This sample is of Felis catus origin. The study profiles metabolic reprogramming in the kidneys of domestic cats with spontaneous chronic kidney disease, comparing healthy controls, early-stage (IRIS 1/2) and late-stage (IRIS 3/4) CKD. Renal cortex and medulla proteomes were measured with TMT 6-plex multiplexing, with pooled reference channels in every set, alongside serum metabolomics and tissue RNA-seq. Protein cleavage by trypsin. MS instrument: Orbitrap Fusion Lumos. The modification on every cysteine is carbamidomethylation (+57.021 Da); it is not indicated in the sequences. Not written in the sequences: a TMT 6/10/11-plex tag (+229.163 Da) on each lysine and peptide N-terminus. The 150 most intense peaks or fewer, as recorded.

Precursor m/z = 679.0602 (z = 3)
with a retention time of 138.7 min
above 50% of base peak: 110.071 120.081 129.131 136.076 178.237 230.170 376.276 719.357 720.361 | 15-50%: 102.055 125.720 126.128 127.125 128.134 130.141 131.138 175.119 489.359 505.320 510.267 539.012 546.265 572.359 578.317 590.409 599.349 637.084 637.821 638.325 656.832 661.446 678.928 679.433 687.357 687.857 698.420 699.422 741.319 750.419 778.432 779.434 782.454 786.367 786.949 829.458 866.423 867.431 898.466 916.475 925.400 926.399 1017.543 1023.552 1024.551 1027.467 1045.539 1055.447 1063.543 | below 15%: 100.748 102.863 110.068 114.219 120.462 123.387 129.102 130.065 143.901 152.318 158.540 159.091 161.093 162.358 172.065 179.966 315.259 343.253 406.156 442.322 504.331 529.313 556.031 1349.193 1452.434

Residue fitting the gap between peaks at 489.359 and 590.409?
The separation is 101.050, consistent with threonine (T) at residue mass 101.048.

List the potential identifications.
LQTPCSFPTLATLK (99%)

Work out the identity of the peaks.
120.081 = F immonium, 126.128 = reporter ion, 127.125 = reporter ion, 128.134 = reporter ion, 129.131 = reporter ion, 130.141 = reporter ion, 131.138 = reporter ion, 230.170 = cleaved tag, 315.259 = a_1, 343.253 = b_1, 376.276 = y_1, 489.359 = y_2, 572.359 = b_3, 590.409 = y_3, 661.446 = y_4, 898.466 = b_6-H2O, 916.475 = b_6, 1045.539 = b_7-H2O, 1063.543 = b_7
Probably co-isolated: STWDFIEGGADDSFTR, 3+, precursor 678.32. Ions: 175.119 = y_1, 510.267 = y_4, 719.357 = b_4, 866.423 = b_5, 925.400 = y_9